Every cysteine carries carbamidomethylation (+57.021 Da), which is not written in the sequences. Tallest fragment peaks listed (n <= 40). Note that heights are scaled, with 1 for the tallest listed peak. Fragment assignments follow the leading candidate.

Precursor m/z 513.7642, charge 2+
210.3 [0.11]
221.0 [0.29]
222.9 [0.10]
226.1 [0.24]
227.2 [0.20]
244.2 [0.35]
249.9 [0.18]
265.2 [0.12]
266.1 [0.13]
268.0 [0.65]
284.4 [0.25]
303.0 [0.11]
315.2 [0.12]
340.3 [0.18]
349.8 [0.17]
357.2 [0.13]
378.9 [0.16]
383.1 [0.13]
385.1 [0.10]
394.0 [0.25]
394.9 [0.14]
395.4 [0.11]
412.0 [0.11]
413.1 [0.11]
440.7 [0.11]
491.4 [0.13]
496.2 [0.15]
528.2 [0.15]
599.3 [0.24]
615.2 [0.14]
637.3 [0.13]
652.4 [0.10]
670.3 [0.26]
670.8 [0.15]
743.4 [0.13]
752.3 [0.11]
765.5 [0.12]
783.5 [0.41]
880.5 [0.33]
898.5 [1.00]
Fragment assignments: [(226.1, "b2-H2O"), (244.2, "b2"), (266.1, "y2-H2O"), (357.2, "b3"), (528.2, "y4"), (599.3, "y5"), (652.4, "y6-H2O"), (670.3, "y6"), (743.4, "b7"), (783.5, "y7"), (880.5, "b8"), (898.5, "y8")]
Peptide: KDLAADEHK
Probability correct: 99%
Theoretical neutral mass: 1025.5142 Da; Mass error: -0.3 ppm; Intensity explained: 43%; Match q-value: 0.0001; From protein: Autism susceptibility gene 2 protein (AUTS2, Q8WXX7); Taxon: Homo sapiens

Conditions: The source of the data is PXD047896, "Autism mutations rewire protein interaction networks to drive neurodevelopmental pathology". Biological source: Homo sapiens. Experimental condition: method: Orbitrap Fusion Lumos, label-free. Protease used: trypsin. Fragmentation was done with HCD. Fragment m/z values are accurate only to about 0.5.